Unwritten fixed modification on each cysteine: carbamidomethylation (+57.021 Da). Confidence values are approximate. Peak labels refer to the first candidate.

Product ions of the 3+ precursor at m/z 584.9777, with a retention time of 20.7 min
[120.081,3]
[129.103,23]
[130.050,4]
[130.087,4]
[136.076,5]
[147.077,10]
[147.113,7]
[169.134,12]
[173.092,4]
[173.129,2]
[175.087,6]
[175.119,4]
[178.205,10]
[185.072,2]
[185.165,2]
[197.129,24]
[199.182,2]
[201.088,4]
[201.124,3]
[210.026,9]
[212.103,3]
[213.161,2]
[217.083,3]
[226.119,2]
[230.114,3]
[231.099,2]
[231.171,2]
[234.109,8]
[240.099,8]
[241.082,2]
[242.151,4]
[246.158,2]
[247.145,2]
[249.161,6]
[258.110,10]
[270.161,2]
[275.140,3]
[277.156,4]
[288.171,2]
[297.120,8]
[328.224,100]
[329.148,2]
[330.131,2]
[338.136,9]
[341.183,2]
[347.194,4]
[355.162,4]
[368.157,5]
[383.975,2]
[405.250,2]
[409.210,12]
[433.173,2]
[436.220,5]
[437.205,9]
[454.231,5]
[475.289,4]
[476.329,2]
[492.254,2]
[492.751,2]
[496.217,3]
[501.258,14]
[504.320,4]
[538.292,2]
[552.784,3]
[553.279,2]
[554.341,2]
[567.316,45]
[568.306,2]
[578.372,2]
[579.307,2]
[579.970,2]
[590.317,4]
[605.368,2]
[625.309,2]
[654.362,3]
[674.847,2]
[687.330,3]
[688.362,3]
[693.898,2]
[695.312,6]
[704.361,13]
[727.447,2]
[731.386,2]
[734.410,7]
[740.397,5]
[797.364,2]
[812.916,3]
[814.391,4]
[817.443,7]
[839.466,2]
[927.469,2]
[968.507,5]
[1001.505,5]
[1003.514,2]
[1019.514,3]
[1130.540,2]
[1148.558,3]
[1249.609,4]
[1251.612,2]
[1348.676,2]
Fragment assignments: 129.103 (y1-H2O+), 130.087 (y1-NH3+), 136.076 (imm. Y), 147.113 (y1+), 275.140 (b2-NH3+), 347.194 (y3+), 405.250 (b3+), 475.289 (y4+), 501.258 (y8-H2O++), 504.320 (b4+), 579.307 (precursor-NH3+++), 590.317 (y5+), 605.368 (b5+), 625.309 (y10++), 674.847 (y11++), 687.330 (y6-NH3+), 704.361 (y6+), 731.386 (y12++), 734.410 (b6+), 812.916 (y13++), 817.443 (y7+), 1001.505 (y8-H2O+), 1019.514 (y8+), 1130.540 (y9-H2O+), 1148.558 (y9+), 1249.609 (y10+), 1348.676 (y11+)
Peptide call: KYLVTEW[Oxidation]LNDKAEK
Reliability: highly likely, 90%
Elemental formula: C80H125N19O25
Theoretical neutral mass: 1751.9094 Da
Error: +1.1 ppm
Share of listed intensity explained: 23%
Backbone bonds with an ion: 12 of 13
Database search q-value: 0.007
Protein match: Histone-lysine N-methyltransferase SETD5 (SETD5, Q9C0A6)
Location: 701-714
Species: Homo sapiens
Stretches of unproven order: A12-E13

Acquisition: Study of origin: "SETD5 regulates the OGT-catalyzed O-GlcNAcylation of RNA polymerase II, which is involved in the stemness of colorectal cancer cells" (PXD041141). Source organism: Homo sapiens. Proteins were proteolysed with trypsin. Acquisition: HCD on Orbitrap Fusion Lumos.